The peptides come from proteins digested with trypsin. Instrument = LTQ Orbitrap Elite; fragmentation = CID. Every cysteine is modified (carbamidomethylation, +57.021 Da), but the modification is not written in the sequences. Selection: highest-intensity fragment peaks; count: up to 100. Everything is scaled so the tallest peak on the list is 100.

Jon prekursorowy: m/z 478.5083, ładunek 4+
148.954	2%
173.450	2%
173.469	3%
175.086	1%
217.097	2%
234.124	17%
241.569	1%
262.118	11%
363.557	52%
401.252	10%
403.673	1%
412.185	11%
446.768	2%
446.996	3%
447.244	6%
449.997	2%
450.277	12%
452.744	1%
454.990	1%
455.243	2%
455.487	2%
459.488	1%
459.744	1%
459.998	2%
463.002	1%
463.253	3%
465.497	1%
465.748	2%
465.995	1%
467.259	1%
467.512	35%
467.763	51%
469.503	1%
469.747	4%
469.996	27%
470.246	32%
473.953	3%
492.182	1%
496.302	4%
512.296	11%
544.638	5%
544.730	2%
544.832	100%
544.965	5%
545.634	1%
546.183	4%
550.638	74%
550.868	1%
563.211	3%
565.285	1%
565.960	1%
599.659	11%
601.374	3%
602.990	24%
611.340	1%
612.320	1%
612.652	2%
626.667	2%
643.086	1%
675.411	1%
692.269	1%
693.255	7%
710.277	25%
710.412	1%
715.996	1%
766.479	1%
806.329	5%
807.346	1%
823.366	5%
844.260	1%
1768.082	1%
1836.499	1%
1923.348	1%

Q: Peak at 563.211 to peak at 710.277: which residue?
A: Between the peaks lies a gap of 147.066, matching phenylalanine (F), for which the residue mass is 147.068.

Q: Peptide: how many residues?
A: The peptide has 16 residues.

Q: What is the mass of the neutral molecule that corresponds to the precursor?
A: The expression (m/z − 1.00728) × 4 evaluates to 1910.004 Da.

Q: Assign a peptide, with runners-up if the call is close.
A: NFDDAFLPVLKPHLER
Assignment confidence: firm

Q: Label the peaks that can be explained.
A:
234.124: a2+
262.118: b2+
363.557: y9+++
401.252: y10+++
446.768: y7++
449.997: y15++++
450.277: y11+++
473.953: y12+++
496.302: y8++
512.296: y13+++
544.832: y9++
546.183: b5-NH3+
550.638: y14+++
563.211: b5+
599.659: y15+++
601.374: y10++
692.269: b6-H2O+
693.255: b6-NH3+
710.277: b6+
806.329: b7-NH3+
823.366: b7+